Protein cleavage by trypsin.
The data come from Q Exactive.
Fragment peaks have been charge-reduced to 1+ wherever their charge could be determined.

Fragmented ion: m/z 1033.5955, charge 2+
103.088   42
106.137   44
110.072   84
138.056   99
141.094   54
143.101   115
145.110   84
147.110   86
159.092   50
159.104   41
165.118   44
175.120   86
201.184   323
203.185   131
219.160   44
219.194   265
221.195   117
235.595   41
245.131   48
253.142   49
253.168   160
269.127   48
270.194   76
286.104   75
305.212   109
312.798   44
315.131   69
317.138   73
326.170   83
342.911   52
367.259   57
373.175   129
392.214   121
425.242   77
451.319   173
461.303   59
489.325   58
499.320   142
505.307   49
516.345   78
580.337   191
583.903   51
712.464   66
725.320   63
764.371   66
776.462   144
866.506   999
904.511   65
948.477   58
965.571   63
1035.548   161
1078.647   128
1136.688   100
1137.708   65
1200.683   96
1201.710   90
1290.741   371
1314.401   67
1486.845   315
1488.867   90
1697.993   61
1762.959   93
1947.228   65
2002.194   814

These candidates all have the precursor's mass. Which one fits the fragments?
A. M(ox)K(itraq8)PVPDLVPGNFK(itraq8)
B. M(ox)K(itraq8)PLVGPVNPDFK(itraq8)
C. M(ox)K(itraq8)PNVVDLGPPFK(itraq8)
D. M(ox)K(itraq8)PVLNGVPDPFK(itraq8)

A - M(ox)K(itraq8)PVPDLVPGNFK(itraq8). Matched b and y ions per candidate: 9 for A, 3 for B, 3 for C and 5 for D.

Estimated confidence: 0.99
Peak identities: 305.212 = whole tag, 326.170 = internal PDL, 451.319 = y1, 516.345 = b2-CH4SO, 580.337 = b2, 712.464 = b4-CH4SO, 776.462 = b4, 866.506 = y5, 965.571 = y6, 1078.647 = y7, 1136.688 = b8-CH4SO, 1200.683 = b8, 1290.741 = y9, 1486.845 = y11